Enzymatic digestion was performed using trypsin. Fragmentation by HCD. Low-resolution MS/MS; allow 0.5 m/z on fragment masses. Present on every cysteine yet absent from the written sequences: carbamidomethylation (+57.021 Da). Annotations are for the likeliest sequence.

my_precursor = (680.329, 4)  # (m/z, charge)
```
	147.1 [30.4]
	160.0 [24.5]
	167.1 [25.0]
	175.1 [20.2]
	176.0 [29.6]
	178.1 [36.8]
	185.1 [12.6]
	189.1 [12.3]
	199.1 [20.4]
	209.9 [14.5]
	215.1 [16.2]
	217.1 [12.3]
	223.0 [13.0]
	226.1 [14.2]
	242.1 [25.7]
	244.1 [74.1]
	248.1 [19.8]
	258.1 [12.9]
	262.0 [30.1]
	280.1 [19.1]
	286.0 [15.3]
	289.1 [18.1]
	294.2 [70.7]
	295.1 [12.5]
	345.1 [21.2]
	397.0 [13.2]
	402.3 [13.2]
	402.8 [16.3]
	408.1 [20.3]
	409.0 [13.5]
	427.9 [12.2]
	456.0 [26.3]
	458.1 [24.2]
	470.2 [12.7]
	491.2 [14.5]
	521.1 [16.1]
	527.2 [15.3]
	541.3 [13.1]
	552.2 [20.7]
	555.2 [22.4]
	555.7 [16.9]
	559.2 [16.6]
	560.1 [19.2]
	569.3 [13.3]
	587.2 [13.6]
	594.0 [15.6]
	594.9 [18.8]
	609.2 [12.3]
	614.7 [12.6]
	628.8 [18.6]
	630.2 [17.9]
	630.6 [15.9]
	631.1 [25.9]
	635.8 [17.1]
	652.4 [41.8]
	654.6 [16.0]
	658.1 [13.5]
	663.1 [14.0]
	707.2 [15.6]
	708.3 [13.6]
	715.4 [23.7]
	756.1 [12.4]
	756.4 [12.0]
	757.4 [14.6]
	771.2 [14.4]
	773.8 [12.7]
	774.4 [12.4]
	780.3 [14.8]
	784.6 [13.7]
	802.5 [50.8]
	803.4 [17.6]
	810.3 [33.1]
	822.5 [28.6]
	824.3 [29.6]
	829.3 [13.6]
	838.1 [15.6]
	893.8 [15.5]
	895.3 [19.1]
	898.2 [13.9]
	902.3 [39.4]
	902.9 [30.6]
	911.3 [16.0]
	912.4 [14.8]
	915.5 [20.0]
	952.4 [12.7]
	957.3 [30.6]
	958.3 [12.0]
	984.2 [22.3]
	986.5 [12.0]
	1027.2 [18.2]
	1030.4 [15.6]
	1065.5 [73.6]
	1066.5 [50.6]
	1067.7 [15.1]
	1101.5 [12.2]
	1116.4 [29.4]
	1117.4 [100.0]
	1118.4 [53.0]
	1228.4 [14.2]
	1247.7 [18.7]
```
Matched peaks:
147.1  y1
226.1  y2-H2O
244.1  y2
294.2  y5^2+
345.1  y3
458.1  y4
541.3  b5-NH3
569.3  y5-H2O
587.2  y5
628.8  b11^2+
715.4  y6
756.4  b7-H2O
757.4  b7-NH3
774.4  b7
780.3  b14^2+
802.5  y7
803.4  y7 13C
838.1  b15^2+
902.3  b16^2+
911.3  b8
915.5  y8
1030.4  y18^2+
Proposed sequence: KTSQLTDHSEETN(deam)SDELSKELTPK, 75% or none of these, 25%
Observed mass: 2717.287 Da